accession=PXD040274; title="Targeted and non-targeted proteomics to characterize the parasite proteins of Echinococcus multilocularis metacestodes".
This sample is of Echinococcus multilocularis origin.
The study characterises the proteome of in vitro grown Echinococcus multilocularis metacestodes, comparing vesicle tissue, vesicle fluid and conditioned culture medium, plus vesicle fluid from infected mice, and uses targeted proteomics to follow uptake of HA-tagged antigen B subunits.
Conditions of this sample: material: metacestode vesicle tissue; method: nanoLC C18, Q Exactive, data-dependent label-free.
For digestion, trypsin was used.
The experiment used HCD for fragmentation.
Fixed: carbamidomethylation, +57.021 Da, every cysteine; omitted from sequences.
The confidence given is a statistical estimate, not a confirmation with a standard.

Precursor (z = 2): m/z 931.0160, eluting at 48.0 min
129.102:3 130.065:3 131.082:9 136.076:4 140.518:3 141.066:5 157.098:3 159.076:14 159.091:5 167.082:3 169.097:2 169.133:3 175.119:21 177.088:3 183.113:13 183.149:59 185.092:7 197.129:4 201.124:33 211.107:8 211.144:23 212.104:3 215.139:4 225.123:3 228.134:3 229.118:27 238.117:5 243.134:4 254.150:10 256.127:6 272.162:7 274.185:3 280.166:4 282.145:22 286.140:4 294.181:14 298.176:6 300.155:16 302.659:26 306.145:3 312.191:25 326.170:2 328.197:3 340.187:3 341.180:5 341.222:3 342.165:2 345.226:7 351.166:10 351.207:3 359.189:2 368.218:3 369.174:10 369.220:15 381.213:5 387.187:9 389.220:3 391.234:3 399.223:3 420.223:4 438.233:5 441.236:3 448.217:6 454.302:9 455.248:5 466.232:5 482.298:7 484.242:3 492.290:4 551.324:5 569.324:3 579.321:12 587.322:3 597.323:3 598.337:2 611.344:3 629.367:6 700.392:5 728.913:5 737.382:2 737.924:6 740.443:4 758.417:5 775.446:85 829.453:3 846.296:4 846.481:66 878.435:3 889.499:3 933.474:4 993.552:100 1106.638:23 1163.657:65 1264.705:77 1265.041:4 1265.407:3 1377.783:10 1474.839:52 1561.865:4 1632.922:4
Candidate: EVASPITGLFAPVSFAVR (99%)
PTMs: none | Elemental formula: C87H137N21O24 | Precursor mass error: +1.6 ppm | Share of listed intensity explained: 81% | Bond coverage: 15 of 17 | From protein: Expressed conserved protein (EmuJ_000573000, A0A068Y567) | Order not fixed by the main ion series: E1-V2, P12-V13
Identified fragments: 175.12 (y1), 274.19 (y2), 345.23 (y3), 492.29 (y4), 579.32 (y5), 775.45 (y7), 846.48 (y8), 993.55 (y9), 1106.64 (y10), 1163.66 (y11), 1264.71 (y12), 1377.78 (y13), 1474.84 (y14), 737.92 (y14(2+)), 1561.87 (y15), 1632.92 (y16), 229.12 (b2), 300.16 (b3), 387.19 (b4), 484.24 (b5), 597.32 (b6), 328.20 (y3-17), 758.42 (y7-17), 829.45 (y8-17), 728.91 (y14-18(2+)), 211.11 (b2-18), 282.15 (b3-18), 369.17 (b4-18), 466.23 (b5-18), 737.38 (b8-18), 201.12 (a2), 272.16 (a3), 359.19 (a4), 131.08 (int. AS-28), 141.07 (int. AS-18), 157.10 (int. SP-28), 159.08 (int. AS), 167.08 (int. SP-18), 169.10 (int. AP), 169.13 (int. PV-28), 183.15 (int. PI-28), 185.09 (int. SP), 197.13 (int. PV), 211.14 (int. PI), 215.14 (int. IT), 238.12 (int. ASP-18), 256.13 (int. ASP), 280.17 (int. SPI-18), 294.18 (int. PIT-18), 298.18 (int. SPI), 306.15 (int. SFA), 312.19 (int. PIT), 389.22 (int. GLFA), 399.22 (int. SPIT), 482.30 (int. PITGL), 629.37 (int. PITGLF)